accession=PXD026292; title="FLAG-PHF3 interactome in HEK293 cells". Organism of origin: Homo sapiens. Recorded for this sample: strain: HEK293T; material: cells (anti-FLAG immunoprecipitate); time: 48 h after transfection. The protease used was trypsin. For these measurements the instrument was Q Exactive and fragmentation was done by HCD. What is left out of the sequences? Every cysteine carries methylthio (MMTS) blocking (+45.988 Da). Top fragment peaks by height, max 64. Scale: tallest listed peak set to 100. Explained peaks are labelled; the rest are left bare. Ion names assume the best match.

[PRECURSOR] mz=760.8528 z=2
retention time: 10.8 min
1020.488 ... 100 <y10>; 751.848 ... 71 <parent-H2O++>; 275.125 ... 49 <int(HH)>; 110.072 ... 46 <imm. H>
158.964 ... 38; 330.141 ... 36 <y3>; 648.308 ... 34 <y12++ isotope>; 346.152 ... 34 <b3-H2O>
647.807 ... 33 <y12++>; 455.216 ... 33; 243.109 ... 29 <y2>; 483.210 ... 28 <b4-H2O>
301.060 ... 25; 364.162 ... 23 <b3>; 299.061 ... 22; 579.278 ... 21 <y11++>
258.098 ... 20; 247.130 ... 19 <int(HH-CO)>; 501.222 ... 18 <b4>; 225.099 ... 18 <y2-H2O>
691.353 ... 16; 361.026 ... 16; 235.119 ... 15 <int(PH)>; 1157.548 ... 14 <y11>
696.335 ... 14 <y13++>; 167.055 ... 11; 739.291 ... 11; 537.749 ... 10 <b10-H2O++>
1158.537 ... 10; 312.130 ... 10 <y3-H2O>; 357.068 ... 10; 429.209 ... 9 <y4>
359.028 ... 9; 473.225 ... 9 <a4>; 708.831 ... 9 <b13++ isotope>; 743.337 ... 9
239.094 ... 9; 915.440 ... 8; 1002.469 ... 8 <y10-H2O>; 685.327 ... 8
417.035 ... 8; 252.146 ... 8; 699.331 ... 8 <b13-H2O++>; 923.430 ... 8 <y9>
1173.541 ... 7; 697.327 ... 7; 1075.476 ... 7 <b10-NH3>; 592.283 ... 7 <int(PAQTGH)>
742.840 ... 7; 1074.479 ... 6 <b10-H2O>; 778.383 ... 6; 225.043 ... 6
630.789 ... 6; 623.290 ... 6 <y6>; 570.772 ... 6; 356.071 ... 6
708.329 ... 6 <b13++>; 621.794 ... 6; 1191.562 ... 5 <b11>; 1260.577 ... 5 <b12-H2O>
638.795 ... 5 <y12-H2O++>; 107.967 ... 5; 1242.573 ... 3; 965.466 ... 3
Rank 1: EPHHPAQTGHVSHS
Chance of being right: 0.99
PTMs: none
Calculated monoisotopic mass: 1519.6916 Da
Intensity explained: 68%
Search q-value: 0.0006
Taxon: Homo sapiens
Measured neutral mass: 1519.691 Da
Peptide ends: one end was not made by the enzyme